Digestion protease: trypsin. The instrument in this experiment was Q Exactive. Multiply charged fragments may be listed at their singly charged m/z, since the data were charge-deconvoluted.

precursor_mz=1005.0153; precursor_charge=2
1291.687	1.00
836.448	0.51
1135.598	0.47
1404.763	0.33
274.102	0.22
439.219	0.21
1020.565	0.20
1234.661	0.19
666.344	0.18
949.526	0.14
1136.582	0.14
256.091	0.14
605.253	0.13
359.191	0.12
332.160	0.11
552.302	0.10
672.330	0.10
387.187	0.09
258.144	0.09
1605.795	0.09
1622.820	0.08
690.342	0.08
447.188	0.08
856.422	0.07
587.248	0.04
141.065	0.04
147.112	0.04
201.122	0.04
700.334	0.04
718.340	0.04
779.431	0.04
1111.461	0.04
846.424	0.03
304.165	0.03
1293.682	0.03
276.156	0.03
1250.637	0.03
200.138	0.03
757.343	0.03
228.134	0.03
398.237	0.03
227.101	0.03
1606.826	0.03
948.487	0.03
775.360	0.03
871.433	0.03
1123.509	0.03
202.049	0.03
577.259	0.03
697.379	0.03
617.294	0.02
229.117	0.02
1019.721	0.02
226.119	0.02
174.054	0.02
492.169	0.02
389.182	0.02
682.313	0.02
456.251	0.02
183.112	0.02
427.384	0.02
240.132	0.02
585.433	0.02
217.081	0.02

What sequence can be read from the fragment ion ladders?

From precursor m/z 1005.0153 and charge 2+, the neutral mass comes to 2008.016 Da.

From a start of water plus a proton (19.018), the y ions read from the C-terminal end:
y1 147.112: +128.094 = K
y2 276.156: +129.044 = E
y3 439.219: +163.063 = Y
y4 552.302: +113.083 = L/I
y5 666.344: +114.042 = N
y6 779.431: +113.087 = L/I
y7 836.448: +57.017 = G
y8 949.526: +113.078 = L/I
y9 1020.565: +71.039 = A
y10 1135.598: +115.033 = D
y11 1234.661: +99.063 = V
y12 1291.687: +57.026 = G
y13 1404.763: +113.076 = L/I
y ion 1622.820: +218.057 = possibly A + M(+15.99), or M + S (order not shown)
MH+ - last y ion: 386.20 = residues left unassigned

Stepping through the b ions from the N-terminus, beginning from a proton (1.007):
b ion 274.102: +273.095 = possibly S + W (order not shown)
b ion 387.187: +113.085 = L/I
b ion 605.253: +218.066 = possibly A + M(+15.99), or M + S (order not shown)
b ion 718.340: +113.087 = L/I
b ion 775.360: +57.020 = G

These singly charged ions give only part of the sequence: {273.095}L{218.066}LGVDALGLNLYEK. I and L are not distinguished.

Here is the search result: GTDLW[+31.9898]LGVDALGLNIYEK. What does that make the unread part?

- GTD: calculated 273.096, observed 273.095
- W[+31.9898]: calculated 218.069, observed 218.066
The peptide's calculated mass is 2008.015 Da.

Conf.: 0.90
Annotation: y12+ (1291.687), y7+ (836.448), y10+ (1135.598), y13+ (1404.763), b3+ (274.102), y3+ (439.219), y9+ (1020.565), y11+ (1234.661), y5+ (666.344), y8+ (949.526), b3-H2O+ (256.091), b5+ (605.253), a4+ (359.191), LW[+31.9898] internal (332.160), y4+ (552.302), b4+ (387.187), y2-H2O+ (258.144), y14-NH3+ (1605.795), y14+ (1622.820), a6+ (690.342), DLW[+31.9898] internal (447.188), b8-H2O+ (856.422), b5-H2O+ (587.248), b2-H2O+ (141.065), y1+ (147.112), DL-CO internal (201.122), b6-H2O+ (700.334), b6+ (718.340), y6+ (779.431), LW[+31.9898]-CO internal (304.165), y2+ (276.156), LN-CO internal (200.138), b7-H2O+ (757.343), LN internal (228.134), LGLN internal (398.237), b7+ (775.360), a5+ (577.259), DL internal (229.117), W[+31.9898]LG internal (389.182), TD internal (217.081)